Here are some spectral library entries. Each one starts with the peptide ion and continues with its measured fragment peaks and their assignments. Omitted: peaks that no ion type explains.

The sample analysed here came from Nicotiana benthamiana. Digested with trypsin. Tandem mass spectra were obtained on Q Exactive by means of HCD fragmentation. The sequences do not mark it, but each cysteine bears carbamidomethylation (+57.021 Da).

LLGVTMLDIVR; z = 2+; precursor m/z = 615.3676
157.097 3 internal GV
158.092 2 y(1)-NH3+
171.112 4 internal LG
173.128 2 internal VT-CO
175.119 11 y(1)+
185.164 1 internal IV-CO
199.180 55 a(2)+
201.123 4 internal VT
213.159 2 internal IV
227.175 24 b(2)+
229.118 2 internal LD
240.134 2 internal GVT-H2O
257.159 1 y(2)-NH3+
258.144 5 internal GVT
270.181 3 internal LGV
274.187 2 y(2)+
284.196 23 b(3)+
355.269 11 a(4)+
371.226 2 internal LGVT
383.264 2 b(4)+
387.270 11 y(3)+
461.206 2 internal TMLD
502.301 8 y(4)+
746.422 19 y(6)+
830.450 2 y(7)-NH3+
847.469 70 y(7)+
946.539 8 y(8)+
985.545 3 y(9)-H2O+
1003.558 100 y(9)+
1116.640 8 y(10)+
Confidence: high

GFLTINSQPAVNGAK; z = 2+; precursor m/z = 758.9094
177.102 18 a(2)+
187.144 15 internal LT-CO
205.098 20 b(2)+
215.139 13 internal LT
318.181 23 b(3)+
389.214 17 y(4)+
401.218 41 b(4)-H2O+
419.227 23 b(4)+
488.285 15 y(5)+
514.302 14 b(5)-H2O+
559.315 10 y(6)+
656.371 100 y(7)+
871.467 28 y(9)+
985.505 78 y(10)+
1098.592 29 y(11)+
1199.632 29 y(12)+
Confidence: high

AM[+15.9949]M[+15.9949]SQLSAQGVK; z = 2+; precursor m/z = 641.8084
155.081 23 b(2)-CH4SO+
219.080 92 b(2)+
246.179 12 y(2)+
302.116 22 b(3)-CH4SO+
303.202 37 y(3)+
363.132 15 internal M[+15.9949]SQ
366.115 21 b(3)+
431.263 21 y(4)+
502.299 27 y(5)+
517.205 8 b(5)-CH4SO+
581.210 9 b(5)+
589.330 89 y(6)+
606.293 12 y(11)++
606.796 13 y(11)++ 13C
609.810 77 parent-CH4SO++
666.291 8 a(6)+
694.292 10 b(6)+
702.414 81 y(7)+
813.446 23 y(8)-NH3+
830.475 40 y(8)+
899.501 11 y(9)-H2O+
900.490 15 y(9)-NH3+
917.504 100 y(9)+
1000.543 65 y(10)-CH4SO+
1047.520 11 y(10)-NH3+
1064.550 92 y(10)+
Confidence: high

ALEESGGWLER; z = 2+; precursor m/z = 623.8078
157.134 91 a(2)+
175.119 34 y(1)+
185.129 72 b(2)+
243.135 16 internal LE
660.336 16 y(5)+
717.368 71 y(6)+
804.395 100 y(7)+
933.441 61 y(8)+
1062.482 82 y(9)+
Confidence: high